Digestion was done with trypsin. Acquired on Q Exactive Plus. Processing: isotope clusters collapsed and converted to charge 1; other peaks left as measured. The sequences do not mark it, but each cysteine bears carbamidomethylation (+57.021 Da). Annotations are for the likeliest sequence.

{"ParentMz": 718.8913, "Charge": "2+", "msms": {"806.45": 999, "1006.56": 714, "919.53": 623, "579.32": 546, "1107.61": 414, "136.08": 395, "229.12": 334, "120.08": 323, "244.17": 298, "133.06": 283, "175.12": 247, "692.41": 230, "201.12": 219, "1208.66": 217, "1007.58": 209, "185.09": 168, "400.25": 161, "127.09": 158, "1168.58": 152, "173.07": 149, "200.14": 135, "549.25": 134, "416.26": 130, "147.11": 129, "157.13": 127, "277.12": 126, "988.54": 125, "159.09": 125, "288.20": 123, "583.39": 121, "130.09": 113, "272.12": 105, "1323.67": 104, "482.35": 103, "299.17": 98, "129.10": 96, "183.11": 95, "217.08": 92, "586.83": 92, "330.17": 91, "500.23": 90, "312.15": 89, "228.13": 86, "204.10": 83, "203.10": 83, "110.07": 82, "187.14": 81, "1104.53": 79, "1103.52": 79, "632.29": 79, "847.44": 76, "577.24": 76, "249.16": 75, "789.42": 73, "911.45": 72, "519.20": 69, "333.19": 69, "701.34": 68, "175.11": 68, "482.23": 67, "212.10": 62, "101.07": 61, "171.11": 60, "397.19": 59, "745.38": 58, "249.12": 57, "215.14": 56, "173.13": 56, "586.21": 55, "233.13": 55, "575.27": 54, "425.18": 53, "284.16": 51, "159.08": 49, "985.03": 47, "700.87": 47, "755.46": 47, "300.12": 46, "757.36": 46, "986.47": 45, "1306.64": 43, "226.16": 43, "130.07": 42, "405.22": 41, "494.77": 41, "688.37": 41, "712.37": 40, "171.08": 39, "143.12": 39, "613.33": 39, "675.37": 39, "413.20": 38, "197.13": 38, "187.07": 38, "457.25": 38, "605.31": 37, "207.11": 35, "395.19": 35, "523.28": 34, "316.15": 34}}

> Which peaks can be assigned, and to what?
806.45: y6; 1006.56: y8; 919.53: y7; 579.32: y4; 1107.61: y9; 136.08: Imm-Y; 229.12: b2; 175.12: y1; 692.41: y5; 201.12: a2; 1208.66: y10; 185.09: int(TT-18); 200.14: int(LN-28); 416.26: y3; 288.20: y2; 217.08: int(DT); 330.17: b3; 500.23: b5-18; 312.15: b3-18; 228.13: int(LN); 203.10: int(TT); 789.42: y6-17; 175.11: int(TT-28); 101.07: Imm-Q; 745.38: b7; 405.22: int(LYQ); 413.20: b4-18

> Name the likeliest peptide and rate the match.
#1 LDTTSLNLYQLR - high

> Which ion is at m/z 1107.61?
The peak at m/z 1107.61 is y9: the last 9 residues (TSLNLYQLR), charge 1+.

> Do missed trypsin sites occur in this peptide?
Zero.

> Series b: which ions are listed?
b2, b3 and b7.

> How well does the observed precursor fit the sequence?
The deviation from the calculated m/z of 718.8908 is +0.7 ppm.